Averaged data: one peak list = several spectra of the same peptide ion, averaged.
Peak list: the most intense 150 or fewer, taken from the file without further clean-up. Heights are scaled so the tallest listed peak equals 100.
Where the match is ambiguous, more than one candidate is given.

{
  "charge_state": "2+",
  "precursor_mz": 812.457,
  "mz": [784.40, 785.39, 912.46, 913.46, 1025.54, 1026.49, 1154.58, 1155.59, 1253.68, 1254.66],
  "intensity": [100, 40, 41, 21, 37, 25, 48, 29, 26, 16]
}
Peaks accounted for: y7 (784.40); y8 (912.46); y9 (1025.54); y10 (1154.58); y11 (1253.68); y7 13C (785.39); y8 13C (913.46); y9 13C (1026.49); y10 13C (1155.59); y11 13C (1254.66)
Peptide candidates:
  VGDVVELQPSRPISK	probable
Elemental formula: C71H122N20O23
Monoisotopic mass: 1622.8992 Da
Explained intensity: 100%
Source protein: Small ribosomal subunit protein uS17c (RPS17, Q9TJN6)
Residues: 82-96
Organism: Zea mays

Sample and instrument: The sample derives from Zea mays. Frag. method: HCD. Fragments were measured at unit resolution, so match them within 0.5 m/z.